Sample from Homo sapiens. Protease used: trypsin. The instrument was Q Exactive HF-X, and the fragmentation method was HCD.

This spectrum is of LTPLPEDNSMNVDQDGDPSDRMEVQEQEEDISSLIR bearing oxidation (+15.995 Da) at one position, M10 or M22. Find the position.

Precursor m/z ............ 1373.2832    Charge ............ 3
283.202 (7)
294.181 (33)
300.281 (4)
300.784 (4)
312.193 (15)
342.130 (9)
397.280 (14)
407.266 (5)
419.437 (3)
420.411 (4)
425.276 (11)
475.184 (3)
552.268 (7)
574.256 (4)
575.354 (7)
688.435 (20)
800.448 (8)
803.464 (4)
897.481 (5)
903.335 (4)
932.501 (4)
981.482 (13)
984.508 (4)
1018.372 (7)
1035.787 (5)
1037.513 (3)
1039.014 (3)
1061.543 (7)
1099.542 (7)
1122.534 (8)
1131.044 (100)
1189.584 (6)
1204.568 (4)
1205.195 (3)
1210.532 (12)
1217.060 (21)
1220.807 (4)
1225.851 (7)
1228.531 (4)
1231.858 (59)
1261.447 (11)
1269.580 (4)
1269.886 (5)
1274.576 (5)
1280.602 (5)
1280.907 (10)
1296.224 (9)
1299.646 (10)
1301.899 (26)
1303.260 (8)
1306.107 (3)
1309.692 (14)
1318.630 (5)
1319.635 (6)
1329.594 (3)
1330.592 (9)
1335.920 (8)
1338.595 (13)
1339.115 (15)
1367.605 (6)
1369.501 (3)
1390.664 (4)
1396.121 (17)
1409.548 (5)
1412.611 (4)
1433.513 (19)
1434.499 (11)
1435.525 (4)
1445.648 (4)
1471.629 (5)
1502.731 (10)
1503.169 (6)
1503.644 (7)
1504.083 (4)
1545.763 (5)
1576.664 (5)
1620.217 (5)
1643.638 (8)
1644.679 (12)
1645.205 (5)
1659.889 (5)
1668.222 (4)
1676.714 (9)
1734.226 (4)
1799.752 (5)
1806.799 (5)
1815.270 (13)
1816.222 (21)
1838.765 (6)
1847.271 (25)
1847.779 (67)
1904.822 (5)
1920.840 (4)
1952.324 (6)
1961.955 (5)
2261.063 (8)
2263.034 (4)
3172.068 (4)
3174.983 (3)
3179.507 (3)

M10 carries the modification: LTPLPEDNSM(ox)NVDQDGDPSDRMEVQEQEEDISSLIR. M10, not M22, is consistent with y19(2+) at 1131.044, y21(2+) at 1217.060 and y24(2+) at 1396.121.

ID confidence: confident
Fragment ions:
b3-H2O 294.181
b3 312.193
int(PED) 342.130
a4 397.280
b4-H2O 407.266
b4 425.276
int(PLPED) 552.268
y5 575.354
y6 688.435
y7 803.464
y8 932.501
y16(2+) 981.482
y17(2+) 1039.014
y9 1061.543
y19-NH3(2+) 1122.534
y19(2+) 1131.044
y10 1189.584
b11-H2O 1210.532
y21(2+) 1217.060
b11 1228.531
y22(2+) 1274.576
y34(3+) 1301.899
y11 1318.630
y11 isotope 1319.635
y23-H2O(2+) 1329.594
y23(2+) 1338.595
parent-NH3(3+) 1367.605
y24(2+) 1396.121
y25(2+) 1445.648
y13 1545.763
y29-NH3(2+) 1668.222
y29(2+) 1676.714
y30(2+) 1734.226
b32-H2O(2+) 1806.799
y32-NH3(2+) 1838.765
y32(2+) 1847.271
y32(2+) isotope 1847.779
y34(2+) 1952.324
y16 1961.955
y19 2261.063